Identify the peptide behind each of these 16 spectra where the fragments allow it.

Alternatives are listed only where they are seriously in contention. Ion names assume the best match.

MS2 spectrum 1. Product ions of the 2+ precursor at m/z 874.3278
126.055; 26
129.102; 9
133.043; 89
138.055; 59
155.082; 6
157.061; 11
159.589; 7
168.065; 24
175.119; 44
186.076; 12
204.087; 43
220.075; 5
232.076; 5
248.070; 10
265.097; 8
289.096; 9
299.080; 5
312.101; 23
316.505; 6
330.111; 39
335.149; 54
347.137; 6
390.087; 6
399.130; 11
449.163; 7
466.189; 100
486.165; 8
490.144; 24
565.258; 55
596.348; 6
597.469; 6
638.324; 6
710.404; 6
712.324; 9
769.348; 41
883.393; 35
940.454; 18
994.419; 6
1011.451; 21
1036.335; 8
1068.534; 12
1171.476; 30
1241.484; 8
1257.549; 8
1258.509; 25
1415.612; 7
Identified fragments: nothing assigned
Peptide: unidentified

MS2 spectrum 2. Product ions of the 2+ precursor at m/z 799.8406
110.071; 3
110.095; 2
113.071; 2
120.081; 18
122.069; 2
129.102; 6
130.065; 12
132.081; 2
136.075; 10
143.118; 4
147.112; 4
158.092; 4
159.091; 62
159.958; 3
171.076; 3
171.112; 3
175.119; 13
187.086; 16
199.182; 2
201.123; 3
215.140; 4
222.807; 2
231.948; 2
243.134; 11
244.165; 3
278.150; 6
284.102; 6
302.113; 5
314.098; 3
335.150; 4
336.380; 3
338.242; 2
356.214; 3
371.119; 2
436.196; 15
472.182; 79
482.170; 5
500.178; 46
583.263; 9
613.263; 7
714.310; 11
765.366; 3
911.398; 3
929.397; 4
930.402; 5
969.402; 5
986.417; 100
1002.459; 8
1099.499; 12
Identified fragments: [(175.119, "y1 +R"), (335.150, "y2 +C[+57.0215]"), (436.196, "y3 +T"), (583.263, "y4 +F"), (714.310, "y5 +M"), (929.397, "y7 +QS"), (986.417, "y8 +G"), (1099.499, "y9 +L"), (314.098, "b3 +[-18.0106]-ESD"), (500.178, "b4 +W"), (613.263, "b5 +L"), (158.092, "y1-NH3"), (969.402, "y8-NH3"), (482.170, "b4-H2O"), (171.076, "a2"), (472.182, "a4"), (143.118, "internal-LG-CO"), (171.112, "internal-LG"), (302.113, "internal-DW"), (120.081, "Imm-F"), (159.091, "Imm-W"), (930.402, "y7 13C")]
Peptide: [-18.0106]-ESDWLGQSMFTC[+57.0215]R
Match confidence: likely, 70%

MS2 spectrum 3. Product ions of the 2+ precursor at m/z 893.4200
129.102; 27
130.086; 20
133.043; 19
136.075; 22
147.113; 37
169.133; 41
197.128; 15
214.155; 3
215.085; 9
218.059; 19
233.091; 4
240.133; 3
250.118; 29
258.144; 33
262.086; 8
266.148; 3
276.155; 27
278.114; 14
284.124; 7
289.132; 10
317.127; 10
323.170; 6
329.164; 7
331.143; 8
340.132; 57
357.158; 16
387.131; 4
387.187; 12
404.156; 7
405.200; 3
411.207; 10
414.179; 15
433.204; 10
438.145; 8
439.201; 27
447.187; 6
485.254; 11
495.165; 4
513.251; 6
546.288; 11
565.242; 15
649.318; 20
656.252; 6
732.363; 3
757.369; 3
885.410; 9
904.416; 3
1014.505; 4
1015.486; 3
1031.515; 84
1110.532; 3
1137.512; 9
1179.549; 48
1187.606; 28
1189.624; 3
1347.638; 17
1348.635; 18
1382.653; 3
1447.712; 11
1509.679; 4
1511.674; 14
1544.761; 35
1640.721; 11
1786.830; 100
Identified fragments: [(147.113, "y1 +K"), (276.155, "y2 +E"), (405.200, "y3 +E"), (649.318, "y5 +PF"), (1031.515, "y8 +PRE"), (1187.606, "y10 +GV"), (1347.638, "y11 +C[+57.0215]"), (340.132, "b3 +C[+39.9949]VP"), (439.201, "b4 +V"), (656.252, "b6 +C[+57.0215]G"), (1137.512, "b10"), (129.102, "y1-H2O"), (130.086, "y1-NH3"), (258.144, "y2-H2O"), (387.187, "y3-H2O"), (215.085, "a2"), (411.207, "a4"), (317.127, "internal-VC[+57.0215]G"), (357.158, "internal-PVC[+57.0215]"), (414.179, "internal-PVC[+57.0215]G"), (513.251, "internal-PVC[+57.0215]GV"), (133.043, "Imm-C(cam)"), (1348.635, "y11 13C")]
Peptide: C[+39.9949]VPVC[+57.0215]GVPREPFEEK
Match confidence: likely, 70%

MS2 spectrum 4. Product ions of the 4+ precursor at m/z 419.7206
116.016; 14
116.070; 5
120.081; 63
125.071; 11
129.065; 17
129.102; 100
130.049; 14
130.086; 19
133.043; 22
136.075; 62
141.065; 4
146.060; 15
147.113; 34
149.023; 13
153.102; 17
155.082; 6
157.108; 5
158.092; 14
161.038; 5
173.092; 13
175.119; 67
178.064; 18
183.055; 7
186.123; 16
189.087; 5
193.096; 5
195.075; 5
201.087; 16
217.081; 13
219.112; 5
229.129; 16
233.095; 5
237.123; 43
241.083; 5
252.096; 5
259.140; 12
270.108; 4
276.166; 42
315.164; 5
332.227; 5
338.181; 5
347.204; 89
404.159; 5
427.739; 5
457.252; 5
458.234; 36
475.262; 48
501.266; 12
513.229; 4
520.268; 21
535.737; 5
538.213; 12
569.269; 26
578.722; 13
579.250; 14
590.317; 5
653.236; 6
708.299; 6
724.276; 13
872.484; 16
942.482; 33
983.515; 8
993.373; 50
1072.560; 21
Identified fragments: [(175.119, "y1 +R"), (276.166, "y2 +T"), (347.204, "y3 +A"), (475.262, "y4 +Q"), (872.484, "b7"), (501.266, "b8^2 +E"), (1072.560, "b9 +A"), (157.108, "y1-H2O"), (158.092, "y1-NH3"), (259.140, "y2-NH3"), (457.252, "y4-H2O"), (458.234, "y4-NH3"), (229.129, "y4-H2O^2"), (427.739, "b7-H2O^2"), (983.515, "b8-H2O")]
Peptide: [+57.0215]-TKKQELSEAEQATR
Match confidence: likely, 65%

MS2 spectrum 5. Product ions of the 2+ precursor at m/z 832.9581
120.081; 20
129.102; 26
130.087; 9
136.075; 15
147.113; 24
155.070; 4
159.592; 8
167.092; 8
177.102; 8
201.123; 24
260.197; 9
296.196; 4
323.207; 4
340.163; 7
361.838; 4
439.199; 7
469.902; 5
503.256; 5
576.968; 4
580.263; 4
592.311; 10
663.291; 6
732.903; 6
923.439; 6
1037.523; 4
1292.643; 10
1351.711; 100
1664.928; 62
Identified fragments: [(147.113, "y1 +K"), (260.197, "y2 +I"), (1351.711, "y13"), (732.903, "y14^2 +I"), (201.123, "b2 +VT"), (1292.643, "b13"), (129.102, "y1-H2O"), (130.087, "y1-NH3"), (296.196, "b3-H2O")]
Peptide: VTIPTDLIASSGDIIK + a sodium ion in place of a proton (+21.982 Da) (site open)
Match confidence: possible, 40%

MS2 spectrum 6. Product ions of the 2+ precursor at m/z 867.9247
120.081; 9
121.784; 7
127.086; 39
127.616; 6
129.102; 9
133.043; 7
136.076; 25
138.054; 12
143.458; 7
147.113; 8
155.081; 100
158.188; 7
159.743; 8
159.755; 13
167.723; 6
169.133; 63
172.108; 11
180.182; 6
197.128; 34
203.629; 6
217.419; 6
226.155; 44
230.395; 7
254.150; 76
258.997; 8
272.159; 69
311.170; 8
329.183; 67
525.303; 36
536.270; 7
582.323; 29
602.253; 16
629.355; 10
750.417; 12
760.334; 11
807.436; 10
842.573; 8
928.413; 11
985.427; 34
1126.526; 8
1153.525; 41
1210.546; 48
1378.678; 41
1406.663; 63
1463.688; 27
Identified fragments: [(272.159, "y3 +PVG"), (329.183, "y4 +G"), (525.303, "y6 +PV"), (582.323, "y7 +G"), (750.417, "y9 +PA"), (807.436, "y10 +G"), (602.253, "b6"), (928.413, "b10"), (985.427, "b11 +G"), (1153.525, "b13 +PA"), (1210.546, "b14 +G"), (1406.663, "b16 +PV"), (1463.688, "b17 +G"), (254.150, "y3-H2O"), (311.170, "y4-H2O"), (1378.678, "a16"), (127.086, "internal-GP-CO"), (155.081, "internal-GP"), (169.133, "internal-PV-CO"), (197.128, "internal-PV")]
Peptide: SGDRGETGPAGPAGPVGPVG
Match confidence: probable, 90%
Chemical formula: C72H115N23O27
Bond coverage: 7 of 19

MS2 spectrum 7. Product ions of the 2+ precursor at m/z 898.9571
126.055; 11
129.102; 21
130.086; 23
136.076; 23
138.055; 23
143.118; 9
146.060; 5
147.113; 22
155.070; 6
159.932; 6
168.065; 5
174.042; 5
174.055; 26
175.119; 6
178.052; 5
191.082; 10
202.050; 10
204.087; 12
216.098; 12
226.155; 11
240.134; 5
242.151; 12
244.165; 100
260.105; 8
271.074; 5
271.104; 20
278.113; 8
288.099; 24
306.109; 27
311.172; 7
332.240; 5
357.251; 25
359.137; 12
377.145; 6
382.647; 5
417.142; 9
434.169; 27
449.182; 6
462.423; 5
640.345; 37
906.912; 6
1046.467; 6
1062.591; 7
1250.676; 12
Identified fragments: [(147.113, "y1 +K"), (244.165, "y2 +P"), (357.251, "y3 +I"), (1062.591, "y9"), (1250.676, "y11 +TS"), (306.109, "b2 +W[+31.9898]S"), (377.145, "b3 +A"), (434.169, "b4 +G"), (129.102, "y1-H2O"), (130.086, "y1-NH3"), (226.155, "y2-H2O"), (288.099, "b2-H2O"), (359.137, "b3-H2O"), (191.082, "a1"), (278.113, "a2"), (216.098, "internal-SQ"), (242.151, "internal-AGL"), (136.076, "Imm-Y")]
Peptide: W[+31.9898]SAGLTSSQVDLYIPK
Match confidence: probable, 90%
Chemical formula: C81H125N19O27
Bond coverage: 8 of 15

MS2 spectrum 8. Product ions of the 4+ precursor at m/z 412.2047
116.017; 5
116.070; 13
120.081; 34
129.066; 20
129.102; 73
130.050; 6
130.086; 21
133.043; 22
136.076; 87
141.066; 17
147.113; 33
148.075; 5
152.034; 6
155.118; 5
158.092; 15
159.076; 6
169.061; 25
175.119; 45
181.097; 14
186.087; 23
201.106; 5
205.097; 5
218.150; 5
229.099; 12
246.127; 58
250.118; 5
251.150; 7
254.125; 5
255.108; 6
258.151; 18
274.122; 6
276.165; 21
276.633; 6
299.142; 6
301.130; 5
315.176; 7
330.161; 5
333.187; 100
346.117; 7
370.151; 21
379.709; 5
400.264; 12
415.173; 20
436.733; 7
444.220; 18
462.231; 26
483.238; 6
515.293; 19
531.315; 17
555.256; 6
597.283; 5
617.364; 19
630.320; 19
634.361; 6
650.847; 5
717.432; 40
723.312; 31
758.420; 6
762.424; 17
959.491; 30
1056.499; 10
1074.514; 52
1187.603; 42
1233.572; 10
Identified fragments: [(147.113, "y1 +K"), (400.264, "y3 +RP"), (515.293, "y4 +D"), (258.151, "y4^2"), (630.320, "y5 +D"), (758.420, "y6 +K"), (379.709, "y6^2"), (436.733, "y7^2 +N"), (959.491, "y8 +S"), (1074.514, "y9 +N[+0.9840]"), (1187.603, "y10 +I"), (650.847, "y11^2 +I"), (186.087, "b2 +GQ"), (346.117, "b3 +C[+57.0215]"), (129.102, "y1-H2O"), (130.086, "y1-NH3"), (1056.499, "y9-H2O"), (169.061, "b2-NH3"), (555.256, "b5-NH3"), (158.092, "a2"), (133.043, "Imm-C(cam)")]
Peptide: GQC[+57.0215]IIN[+0.9840]SNKDDRPK
Match confidence: confident, 98%
Chemical formula: C66H112N22O25S
Bond coverage: 11 of 13

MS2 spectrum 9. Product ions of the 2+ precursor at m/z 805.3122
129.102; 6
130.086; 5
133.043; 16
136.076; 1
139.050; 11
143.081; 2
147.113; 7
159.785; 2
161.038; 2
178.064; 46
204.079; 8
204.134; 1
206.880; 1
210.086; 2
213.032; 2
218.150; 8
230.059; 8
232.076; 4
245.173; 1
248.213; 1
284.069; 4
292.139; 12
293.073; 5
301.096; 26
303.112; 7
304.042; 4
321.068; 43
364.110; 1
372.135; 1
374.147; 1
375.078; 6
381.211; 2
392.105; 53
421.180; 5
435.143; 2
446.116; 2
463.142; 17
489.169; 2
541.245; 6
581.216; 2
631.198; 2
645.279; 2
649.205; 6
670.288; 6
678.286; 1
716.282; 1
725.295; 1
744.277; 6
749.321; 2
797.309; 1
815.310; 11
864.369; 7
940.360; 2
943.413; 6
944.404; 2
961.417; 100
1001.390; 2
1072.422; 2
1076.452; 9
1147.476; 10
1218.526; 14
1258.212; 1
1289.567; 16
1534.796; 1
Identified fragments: [(147.113, "y1 +K"), (218.150, "y2 +A"), (381.211, "y3 +Y"), (541.245, "y4 +C[+57.0215]"), (670.288, "y5 +E"), (864.369, "y6 +H[+57.0215]"), (961.417, "y7 +P"), (1076.452, "y8 +D"), (1147.476, "y9 +A"), (1218.526, "y10 +A"), (1289.567, "y11 +A"), (645.279, "y11^2"), (725.295, "y12^2 +C[+57.0215]"), (321.068, "b2 +C[+57.0215]C[+57.0215]"), (392.105, "b3 +A"), (463.142, "b4 +A"), (649.205, "b6 +AD"), (129.102, "y1-H2O"), (130.086, "y1-NH3"), (943.413, "y7-H2O"), (944.404, "y7-NH3"), (716.282, "y12-H2O^2"), (631.198, "b6-H2O"), (133.043, "a1"), (293.073, "a2"), (364.110, "a3"), (143.081, "internal-AA"), (204.079, "internal-C[+57.0215]A-CO"), (232.076, "internal-C[+57.0215]A"), (292.139, "internal-PH[+57.0215]"), (303.112, "internal-C[+57.0215]AA"), (374.147, "internal-C[+57.0215]AAA"), (421.180, "internal-PH[+57.0215]E"), (581.216, "internal-PH[+57.0215]EC[+57.0215]"), (744.277, "internal-PH[+57.0215]EC[+57.0215]Y"), (815.310, "internal-PH[+57.0215]EC[+57.0215]YA"), (136.076, "Imm-Y")]
Peptide: C[+57.0215]C[+57.0215]AAADPH[+57.0215]EC[+57.0215]YAK
Match confidence: likely, 75%

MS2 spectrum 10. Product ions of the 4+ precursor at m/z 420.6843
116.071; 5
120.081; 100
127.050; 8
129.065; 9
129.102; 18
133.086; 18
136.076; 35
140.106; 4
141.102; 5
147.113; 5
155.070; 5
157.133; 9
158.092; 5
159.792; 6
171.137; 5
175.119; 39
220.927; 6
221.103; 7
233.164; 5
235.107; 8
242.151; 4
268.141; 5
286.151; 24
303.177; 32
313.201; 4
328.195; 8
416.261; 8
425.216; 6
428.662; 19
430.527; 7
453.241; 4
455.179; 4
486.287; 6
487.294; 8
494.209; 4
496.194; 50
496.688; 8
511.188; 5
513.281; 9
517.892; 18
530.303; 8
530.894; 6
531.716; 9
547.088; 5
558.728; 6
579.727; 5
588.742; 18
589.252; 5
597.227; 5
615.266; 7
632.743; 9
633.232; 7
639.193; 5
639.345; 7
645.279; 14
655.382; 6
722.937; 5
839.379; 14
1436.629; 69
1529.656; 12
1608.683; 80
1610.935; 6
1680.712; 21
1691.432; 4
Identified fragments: [(175.119, "y1 +R"), (303.177, "y2 +Q"), (416.261, "y3 +L"), (530.303, "y4 +N"), (588.742, "y9^2"), (645.279, "y10^2 +L"), (1436.629, "y11 +F"), (1608.683, "y13 +GD"), (129.065, "b2 +AG"), (158.092, "y1-NH3"), (286.151, "y2-NH3"), (513.281, "y4-NH3"), (242.151, "internal-LQ"), (120.081, "Imm-F"), (136.076, "Imm-Y")]
Peptide: AGDFLEANYMNLQR with a calcium ion in place of two protons (+37.947 Da); the site is not settled
Match confidence: probable, 90%

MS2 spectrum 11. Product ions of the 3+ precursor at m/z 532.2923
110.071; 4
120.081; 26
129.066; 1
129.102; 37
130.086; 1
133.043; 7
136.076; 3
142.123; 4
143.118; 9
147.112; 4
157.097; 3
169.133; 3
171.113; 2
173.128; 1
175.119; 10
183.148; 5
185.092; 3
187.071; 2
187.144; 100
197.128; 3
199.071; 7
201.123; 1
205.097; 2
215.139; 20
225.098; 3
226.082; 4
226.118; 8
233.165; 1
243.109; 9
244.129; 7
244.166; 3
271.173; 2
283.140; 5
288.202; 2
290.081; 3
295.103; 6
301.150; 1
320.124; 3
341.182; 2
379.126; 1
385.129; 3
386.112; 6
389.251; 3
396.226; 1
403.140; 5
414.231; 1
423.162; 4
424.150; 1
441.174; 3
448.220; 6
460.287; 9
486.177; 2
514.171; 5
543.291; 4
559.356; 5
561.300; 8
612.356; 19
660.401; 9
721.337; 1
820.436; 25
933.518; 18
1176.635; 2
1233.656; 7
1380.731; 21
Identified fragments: [(175.119, "y1 +R"), (288.202, "y2 +L"), (389.251, "y3 +T"), (460.287, "y4 +A"), (559.356, "y5 +V"), (660.401, "y6 +T"), (820.436, "y7 +C[+57.0215]"), (933.518, "y8 +L"), (1176.635, "y10 +DK"), (1233.656, "y11 +G"), (1380.731, "y12 +F"), (215.139, "b2 +TL"), (271.173, "y2-NH3"), (197.128, "b2-H2O"), (187.144, "a2"), (143.118, "internal-VA-CO"), (171.113, "internal-VA"), (173.128, "internal-TV-CO"), (201.123, "internal-TV"), (205.097, "internal-FG"), (244.129, "internal-DK"), (301.150, "internal-GDK"), (320.124, "internal-FGD"), (414.231, "internal-GDKL"), (448.220, "internal-FGDK"), (120.081, "Imm-F"), (133.043, "Imm-C(cam)")]
Peptide: TLFGDKLC[+57.0215]TVATLR
Match confidence: confident, 99%
Chemical formula: C70H119N19O21S
Bond coverage: 11 of 13

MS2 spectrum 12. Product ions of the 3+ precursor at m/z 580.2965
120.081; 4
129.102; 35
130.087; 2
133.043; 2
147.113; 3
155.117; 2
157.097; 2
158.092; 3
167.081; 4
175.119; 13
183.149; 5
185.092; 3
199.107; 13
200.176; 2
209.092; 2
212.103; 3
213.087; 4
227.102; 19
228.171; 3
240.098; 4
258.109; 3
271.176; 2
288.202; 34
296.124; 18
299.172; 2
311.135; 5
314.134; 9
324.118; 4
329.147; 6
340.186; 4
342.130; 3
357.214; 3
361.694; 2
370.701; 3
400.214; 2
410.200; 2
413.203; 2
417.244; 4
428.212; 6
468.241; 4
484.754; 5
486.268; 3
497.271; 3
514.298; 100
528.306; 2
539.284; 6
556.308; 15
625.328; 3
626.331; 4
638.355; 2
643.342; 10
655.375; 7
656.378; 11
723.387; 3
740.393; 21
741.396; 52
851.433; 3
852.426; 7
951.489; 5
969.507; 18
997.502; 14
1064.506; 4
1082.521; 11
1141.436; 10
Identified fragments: [(147.113, "y1 +K"), (299.172, "b3 +QAV"), (428.212, "b4 +E"), (556.308, "b5 +K"), (129.102, "y1-H2O"), (130.087, "y1-NH3"), (410.200, "b4-H2O"), (539.284, "b5-NH3"), (271.176, "a3")]
Peptide: QAVEKALEEAN[+0.9840]DRHK
Match confidence: unlikely, 35%

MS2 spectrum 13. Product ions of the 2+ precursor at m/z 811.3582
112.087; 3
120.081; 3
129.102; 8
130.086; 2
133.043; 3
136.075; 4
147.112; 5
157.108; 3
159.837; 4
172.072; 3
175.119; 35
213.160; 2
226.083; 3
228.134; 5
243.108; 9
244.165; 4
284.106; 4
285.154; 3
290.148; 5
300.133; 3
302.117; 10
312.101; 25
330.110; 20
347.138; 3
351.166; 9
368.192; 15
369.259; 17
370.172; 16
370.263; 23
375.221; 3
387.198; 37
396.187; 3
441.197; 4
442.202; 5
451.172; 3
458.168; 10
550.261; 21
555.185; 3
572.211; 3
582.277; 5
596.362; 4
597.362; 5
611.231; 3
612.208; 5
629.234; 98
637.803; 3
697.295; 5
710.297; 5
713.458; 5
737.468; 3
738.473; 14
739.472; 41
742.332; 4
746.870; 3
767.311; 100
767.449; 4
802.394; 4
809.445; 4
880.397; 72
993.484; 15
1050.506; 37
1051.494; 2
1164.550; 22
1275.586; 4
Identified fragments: nothing assigned
Peptide: no reliable match

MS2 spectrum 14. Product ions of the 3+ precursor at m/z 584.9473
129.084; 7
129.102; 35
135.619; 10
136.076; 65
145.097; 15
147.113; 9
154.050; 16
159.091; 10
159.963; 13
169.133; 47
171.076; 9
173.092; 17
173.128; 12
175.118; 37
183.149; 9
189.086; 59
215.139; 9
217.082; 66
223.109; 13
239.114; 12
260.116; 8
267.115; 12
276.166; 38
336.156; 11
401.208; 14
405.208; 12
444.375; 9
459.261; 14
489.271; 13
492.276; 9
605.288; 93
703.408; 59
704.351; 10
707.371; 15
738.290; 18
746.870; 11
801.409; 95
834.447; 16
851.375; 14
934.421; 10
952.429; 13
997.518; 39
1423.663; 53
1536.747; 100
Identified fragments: [(175.118, "y1 +R"), (276.166, "y2 +T"), (405.208, "y3 +E"), (605.288, "y5 +AE"), (704.351, "y6 +V"), (801.409, "y7 +P"), (401.208, "y7^2"), (1423.663, "y12"), (1536.747, "y13 +L"), (217.082, "b2 +SE"), (738.290, "b6"), (851.375, "b7 +L"), (952.429, "b8 +T"), (189.086, "a2"), (215.139, "internal-LT")]
Peptide: SELEEQLTPVAEETR with a sodium ion in place of a proton (+21.982 Da); the site is not settled
Match confidence: probable, 90%

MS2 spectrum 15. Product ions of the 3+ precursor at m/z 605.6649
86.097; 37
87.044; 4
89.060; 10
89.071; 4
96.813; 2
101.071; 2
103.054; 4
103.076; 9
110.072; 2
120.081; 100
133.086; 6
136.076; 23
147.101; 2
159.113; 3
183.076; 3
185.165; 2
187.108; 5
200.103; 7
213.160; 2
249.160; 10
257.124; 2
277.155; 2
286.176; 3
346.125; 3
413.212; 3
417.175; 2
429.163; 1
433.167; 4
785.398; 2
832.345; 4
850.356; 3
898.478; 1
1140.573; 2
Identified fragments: [(413.212, "y3 +HEK"), (785.398, "y6 +C[+57.0215]VL"), (898.478, "y7 +L"), (1140.573, "y9 +NQ"), (277.155, "b2 +YL"), (249.160, "a2"), (286.176, "internal-SVV"), (86.097, "Imm-L/I"), (101.071, "Imm-Q"), (110.072, "Imm-H"), (136.076, "Imm-Y")]
Peptide: YLSVVLNQLC[+57.0215]VLHEK
Match confidence: likely, 75%

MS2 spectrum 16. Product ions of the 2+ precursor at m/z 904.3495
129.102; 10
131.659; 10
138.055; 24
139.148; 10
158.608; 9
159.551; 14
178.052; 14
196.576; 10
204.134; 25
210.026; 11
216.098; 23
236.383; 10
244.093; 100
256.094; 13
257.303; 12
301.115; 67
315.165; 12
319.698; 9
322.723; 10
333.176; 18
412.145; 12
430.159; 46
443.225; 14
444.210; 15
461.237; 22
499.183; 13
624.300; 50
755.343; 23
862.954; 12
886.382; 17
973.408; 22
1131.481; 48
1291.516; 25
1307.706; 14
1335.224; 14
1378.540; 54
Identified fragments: [(204.134, "y2 +GK"), (333.176, "y3 +E"), (461.237, "y4 +Q"), (624.300, "y5 +Y"), (755.343, "y6 +M"), (886.382, "y7 +M"), (973.408, "y8 +S"), (1131.481, "y10 +SA"), (1291.516, "y11 +C[+57.0215]"), (1378.540, "y12 +S"), (244.093, "b2 +[+57.0215]-AD"), (301.115, "b3 +G"), (430.159, "b4 +E"), (129.102, "y1-H2O"), (315.165, "y3-H2O"), (443.225, "y4-H2O"), (444.210, "y4-NH3"), (412.145, "b4-H2O"), (499.183, "b5-H2O"), (216.098, "a2")]
Peptide: [+57.0215]-ADGESC[+57.0215]SASMMYQEGK
Match confidence: likely, 65%
Next best: AD[+57.0215]GESC[+57.0215]SASMMYQEGK [unlikely, 5%]
Same sequence; the site is what is uncertain.

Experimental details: Organism of origin: Homo sapiens. Digest: trypsin. MS used: Q Exactive. The peak lists were processed by MaxQuant, which moves fragments of known charge to their 1+ m/z.